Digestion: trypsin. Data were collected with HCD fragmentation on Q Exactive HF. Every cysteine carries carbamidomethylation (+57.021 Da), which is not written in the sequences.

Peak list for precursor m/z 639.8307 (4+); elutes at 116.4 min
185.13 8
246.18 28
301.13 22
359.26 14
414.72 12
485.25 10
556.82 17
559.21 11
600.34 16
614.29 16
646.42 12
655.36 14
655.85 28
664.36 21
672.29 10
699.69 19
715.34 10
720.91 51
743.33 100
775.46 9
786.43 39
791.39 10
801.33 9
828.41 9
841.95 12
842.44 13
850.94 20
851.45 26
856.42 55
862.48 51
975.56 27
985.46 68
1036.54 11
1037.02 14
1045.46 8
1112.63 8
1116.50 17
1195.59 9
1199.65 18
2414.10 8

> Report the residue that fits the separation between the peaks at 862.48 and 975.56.
For a gap of 113.08, the match is leucine or isoleucine (L/I), with residue mass 113.08.

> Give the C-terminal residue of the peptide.
K, lysine.

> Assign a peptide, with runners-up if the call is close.
ALYHEEIEMLQSHISETSVIVK
Conf.: secure

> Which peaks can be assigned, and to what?
y2 at 246.18 | y3 at 359.26 | y6 at 646.42 | y7 at 775.46 | y8 at 862.48 | y9 at 975.56 | y10 at 1112.63 | y10^2+ at 556.82 | y11 at 1199.65 | y11^2+ at 600.34 | y12^2+ at 664.36 | y13^2+ at 720.91 | y14^2+ at 786.43 | y15^2+ at 850.94 | y18^2+ at 1036.54 | y20^3+ at 791.39 | b2 at 185.13 | b4 at 485.25 | b5 at 614.29 | b6 at 743.33 | b7 at 856.42 | b8 at 985.46 | b9 at 1116.50 | y12-H2O^2+ at 655.36 | y12-NH3^2+ at 655.85 | y15-H2O^2+ at 841.95 | y15-NH3^2+ at 842.44 | a6 at 715.34 | int. YH at 301.13 | int. YHEE at 559.21 | y15^2+ 13C at 851.45

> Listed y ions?
y2, y3, y6, y7, y8, y9, y10, y11, y12, y13, y14, y15, y18 and y20.